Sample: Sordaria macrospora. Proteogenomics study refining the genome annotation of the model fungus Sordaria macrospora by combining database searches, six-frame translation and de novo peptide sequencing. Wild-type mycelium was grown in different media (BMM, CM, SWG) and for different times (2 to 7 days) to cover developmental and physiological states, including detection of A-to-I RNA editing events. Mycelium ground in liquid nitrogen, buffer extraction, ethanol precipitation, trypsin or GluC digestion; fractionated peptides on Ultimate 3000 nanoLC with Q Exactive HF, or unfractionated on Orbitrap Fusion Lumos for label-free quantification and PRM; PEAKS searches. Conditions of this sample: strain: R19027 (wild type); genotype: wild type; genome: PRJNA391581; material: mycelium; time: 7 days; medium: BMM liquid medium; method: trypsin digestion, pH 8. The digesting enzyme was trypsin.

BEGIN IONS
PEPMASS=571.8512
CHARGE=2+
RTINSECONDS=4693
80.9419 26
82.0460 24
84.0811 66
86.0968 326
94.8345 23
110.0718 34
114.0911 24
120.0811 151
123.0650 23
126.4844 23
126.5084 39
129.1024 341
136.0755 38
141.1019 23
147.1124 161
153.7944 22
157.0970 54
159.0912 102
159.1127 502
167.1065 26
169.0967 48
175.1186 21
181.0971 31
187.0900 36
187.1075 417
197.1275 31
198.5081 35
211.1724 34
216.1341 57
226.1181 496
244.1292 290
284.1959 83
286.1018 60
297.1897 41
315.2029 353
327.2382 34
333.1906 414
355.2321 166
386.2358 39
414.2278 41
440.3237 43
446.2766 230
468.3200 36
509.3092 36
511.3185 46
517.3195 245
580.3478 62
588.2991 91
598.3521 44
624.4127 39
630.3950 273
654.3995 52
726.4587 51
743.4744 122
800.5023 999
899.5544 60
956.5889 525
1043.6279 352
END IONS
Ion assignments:
mz,ion
147.1124,y1 +K
333.1906,y2 +W
446.2766,y3 +L
517.3195,y4 +A
630.3950,y5 +L
743.4744,y6 +L
800.5023,y7 +G
956.5889,y9 +GV
1043.6279,y10 +S
187.1075,b2 +VS
244.1292,b3 +G
129.1024,y1-H2O
726.4587,y6-NH3
169.0967,b2-H2O
226.1181,b3-H2O
159.1127,a2
216.1341,a3
157.0970,GV internal
284.1959,GLL internal
355.2321,GLLA internal
84.0811,immonium K-NH3
86.0968,immonium L/I
159.0912,immonium W
Proposed sequence: VSGVGLLALWK - 99%
Error: +1.7 ppm
Explained intensity: 78%
Backbone bonds with an ion: 10 of 10
Stretches of unproven order: none